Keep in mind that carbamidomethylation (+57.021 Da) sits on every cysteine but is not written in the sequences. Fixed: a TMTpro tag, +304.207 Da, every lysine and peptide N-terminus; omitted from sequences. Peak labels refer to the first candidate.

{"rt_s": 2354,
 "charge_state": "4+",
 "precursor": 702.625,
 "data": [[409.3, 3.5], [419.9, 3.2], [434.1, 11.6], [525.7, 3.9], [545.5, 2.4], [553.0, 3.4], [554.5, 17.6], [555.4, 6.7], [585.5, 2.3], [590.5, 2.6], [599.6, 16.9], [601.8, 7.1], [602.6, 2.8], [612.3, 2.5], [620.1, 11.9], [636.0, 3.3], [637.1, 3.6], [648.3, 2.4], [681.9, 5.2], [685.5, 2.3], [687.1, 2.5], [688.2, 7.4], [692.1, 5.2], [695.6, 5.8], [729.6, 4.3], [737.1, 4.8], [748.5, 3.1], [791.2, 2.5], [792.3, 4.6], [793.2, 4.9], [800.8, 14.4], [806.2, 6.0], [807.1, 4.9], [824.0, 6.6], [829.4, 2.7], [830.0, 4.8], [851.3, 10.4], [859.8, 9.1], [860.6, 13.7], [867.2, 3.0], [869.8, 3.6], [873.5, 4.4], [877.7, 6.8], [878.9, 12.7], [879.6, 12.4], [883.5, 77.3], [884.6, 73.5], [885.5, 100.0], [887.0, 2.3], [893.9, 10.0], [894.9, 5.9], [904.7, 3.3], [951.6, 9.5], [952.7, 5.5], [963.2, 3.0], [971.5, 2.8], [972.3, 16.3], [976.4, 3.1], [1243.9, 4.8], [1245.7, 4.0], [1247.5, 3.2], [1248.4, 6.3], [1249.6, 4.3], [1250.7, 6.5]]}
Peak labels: 409.3: y3 +SFR | 951.6: y8 | 554.5: y9(2+) +R | 971.5: y16(2+) | 599.6: b5(2+) | 851.3: b9(2+) | 620.1: b10(3+) +R | 800.8: b15(3+) | 1243.9: b16(2+) +S | 434.1: b1 or b2(2+) | 952.7: y8 M+1
Putative IDs:
1. EKPSFPYQDRPSTQESFR, probability 99%
Modified residues: only the fixed ones
Intensity explained: 18%
Bond coverage: 6 of 17
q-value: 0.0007
Source protein: Inactive tyrosine-protein kinase PRAG1 (PRAG1, Q86YV5)
Protein's organism: Homo sapiens
Measured neutral mass: 2806.471 Da
Residues the ladder does not order: E1-K2, P3-F5, P6-D9, P11-E15, F17-R18

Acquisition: The origin of the sample is Homo sapiens. Conditions of this sample: strain: Ramos; material: cells. Protein cleavage by trypsin. Fragmentation = CID. Expect fragment mass errors of up to 0.5 m/z.